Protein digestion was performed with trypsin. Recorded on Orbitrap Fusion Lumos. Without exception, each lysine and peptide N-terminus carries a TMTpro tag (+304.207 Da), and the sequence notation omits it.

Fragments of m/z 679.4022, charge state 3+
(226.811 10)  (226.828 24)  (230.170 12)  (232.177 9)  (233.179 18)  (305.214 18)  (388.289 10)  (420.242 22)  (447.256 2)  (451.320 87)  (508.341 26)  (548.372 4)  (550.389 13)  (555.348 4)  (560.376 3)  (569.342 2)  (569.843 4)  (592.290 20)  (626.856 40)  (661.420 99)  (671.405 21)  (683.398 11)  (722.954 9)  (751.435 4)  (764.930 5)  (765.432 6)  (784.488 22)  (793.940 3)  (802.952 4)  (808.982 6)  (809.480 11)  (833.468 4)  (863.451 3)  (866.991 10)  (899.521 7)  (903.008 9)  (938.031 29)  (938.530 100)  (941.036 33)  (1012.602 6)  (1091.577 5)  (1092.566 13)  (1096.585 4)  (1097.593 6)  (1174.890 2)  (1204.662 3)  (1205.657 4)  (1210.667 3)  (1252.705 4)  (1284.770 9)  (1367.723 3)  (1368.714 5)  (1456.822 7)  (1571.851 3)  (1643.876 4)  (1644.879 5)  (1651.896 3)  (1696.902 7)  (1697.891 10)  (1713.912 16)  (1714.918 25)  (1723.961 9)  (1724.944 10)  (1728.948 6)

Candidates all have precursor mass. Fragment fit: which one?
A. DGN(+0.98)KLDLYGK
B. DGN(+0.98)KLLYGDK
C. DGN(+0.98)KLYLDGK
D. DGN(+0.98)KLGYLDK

Option A. Series b and y, matched ions: 15 for A, 8 for B, 10 for C and 8 for D.

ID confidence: high
Matched peaks:
m/z 305.214: intact tag
m/z 420.242: b1
m/z 451.320: y1
m/z 508.341: y2
m/z 569.342: b5^2
m/z 592.290: b3
m/z 626.856: b6^2
m/z 661.420: int. N(+0.98)KL
m/z 671.405: y3
m/z 683.398: b7^2
m/z 722.954: y7^2
m/z 764.930: b8^2
m/z 765.432: b8^2 isotope
m/z 784.488: y4
m/z 808.982: y9^2
m/z 809.480: y9^2 isotope
m/z 899.521: y5
m/z 1012.602: y6
m/z 1252.705: b6